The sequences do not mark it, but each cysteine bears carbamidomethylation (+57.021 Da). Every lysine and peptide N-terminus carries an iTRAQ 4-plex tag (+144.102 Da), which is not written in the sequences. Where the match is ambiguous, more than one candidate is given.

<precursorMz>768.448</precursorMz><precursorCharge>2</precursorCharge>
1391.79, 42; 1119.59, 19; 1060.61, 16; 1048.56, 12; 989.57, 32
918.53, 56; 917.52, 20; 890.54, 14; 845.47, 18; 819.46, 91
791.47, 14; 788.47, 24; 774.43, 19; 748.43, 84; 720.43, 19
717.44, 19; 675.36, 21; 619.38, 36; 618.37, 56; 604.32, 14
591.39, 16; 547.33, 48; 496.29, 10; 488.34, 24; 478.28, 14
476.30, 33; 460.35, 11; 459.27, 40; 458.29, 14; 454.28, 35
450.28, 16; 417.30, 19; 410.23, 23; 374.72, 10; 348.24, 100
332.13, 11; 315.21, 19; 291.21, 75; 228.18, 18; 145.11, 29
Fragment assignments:
ion	m/z
y1 +K	291.21
y2 +G	348.24
y3 +Q	476.30
y4 +A	547.33
y5 +A	618.37
y6 +V	717.44
y7 +A	788.47
y8 +E	917.52
y8^2	459.27
y9 +M	1048.56
y10 +A	1119.59
b1 +K	417.30
b2 +A	488.34
b3 +M	619.38
b4 +E	748.43
b5 +A	819.46
b5^2	410.23
b6 +V	918.53
b7 +A	989.57
b8 +A	1060.61
y3-H2O	458.29
a2	460.35
a3	591.39
a4	720.43
a5	791.47
a6	890.54
int AME	332.13
tag ion	145.11
Assignment: KAMEAVAAQGK
Conf.: confident, 99%
Molecular formula: C58[13C]9H118N17[15N]3O18S
Share of listed intensity explained: 80%
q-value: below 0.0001
Stretches of unproven order: none

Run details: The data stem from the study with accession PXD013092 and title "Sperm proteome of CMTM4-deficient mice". Organism(s): Mus musculus. The sample: material: sperm; itraq mix: Cmtm4 knockout and wild type. Proteins were subjected to digestion with trypsin. Source instrument: Q Exactive.